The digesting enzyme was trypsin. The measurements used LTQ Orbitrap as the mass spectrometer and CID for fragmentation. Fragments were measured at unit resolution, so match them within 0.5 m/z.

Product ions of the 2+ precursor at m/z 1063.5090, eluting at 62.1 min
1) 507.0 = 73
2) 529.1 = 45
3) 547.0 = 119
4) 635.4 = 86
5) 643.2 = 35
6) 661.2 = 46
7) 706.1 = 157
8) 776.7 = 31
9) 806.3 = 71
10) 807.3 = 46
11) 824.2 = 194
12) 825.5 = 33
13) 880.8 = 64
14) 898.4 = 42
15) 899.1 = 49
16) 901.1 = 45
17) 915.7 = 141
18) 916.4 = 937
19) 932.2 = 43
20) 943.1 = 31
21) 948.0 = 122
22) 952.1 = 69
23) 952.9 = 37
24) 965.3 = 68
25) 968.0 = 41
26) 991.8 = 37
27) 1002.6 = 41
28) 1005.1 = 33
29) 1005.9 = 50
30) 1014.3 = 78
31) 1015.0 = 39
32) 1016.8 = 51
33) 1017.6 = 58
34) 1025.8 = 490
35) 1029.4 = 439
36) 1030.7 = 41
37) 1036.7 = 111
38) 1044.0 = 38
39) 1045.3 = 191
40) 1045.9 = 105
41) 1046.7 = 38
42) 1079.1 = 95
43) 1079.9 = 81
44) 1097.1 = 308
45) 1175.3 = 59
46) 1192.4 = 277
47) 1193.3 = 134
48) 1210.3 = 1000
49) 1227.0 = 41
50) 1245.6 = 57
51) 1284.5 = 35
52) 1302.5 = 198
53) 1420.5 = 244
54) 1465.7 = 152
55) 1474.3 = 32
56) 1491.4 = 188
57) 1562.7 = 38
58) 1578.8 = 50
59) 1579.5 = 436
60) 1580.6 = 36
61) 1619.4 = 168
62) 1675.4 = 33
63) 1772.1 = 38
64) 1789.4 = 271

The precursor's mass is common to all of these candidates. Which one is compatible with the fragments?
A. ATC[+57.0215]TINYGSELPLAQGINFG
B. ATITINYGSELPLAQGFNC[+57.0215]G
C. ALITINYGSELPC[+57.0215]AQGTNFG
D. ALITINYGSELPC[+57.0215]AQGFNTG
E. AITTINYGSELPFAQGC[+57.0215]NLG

Best fit: A

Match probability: 0.90
Interpreted peaks: y5 (507.0), b5-H2O (529.1), b5 (547.0), y6 (635.4), b6-H2O (643.2), b6 (661.2), y7 (706.1), b7-H2O (806.3), b7 (824.2), y9-H2O (898.4), y9 (916.4), b9 (968.0), y10 (1029.4), b10-H2O (1079.1), b10 (1097.1), b11-H2O (1192.4), b11 (1210.3), y12 (1245.6), y13-H2O (1284.5), y13 (1302.5), b13 (1420.5), y14 (1465.7), b14-NH3 (1474.3), b14 (1491.4), y15 (1579.5), y15 M+1 (1580.6), b15 (1619.4)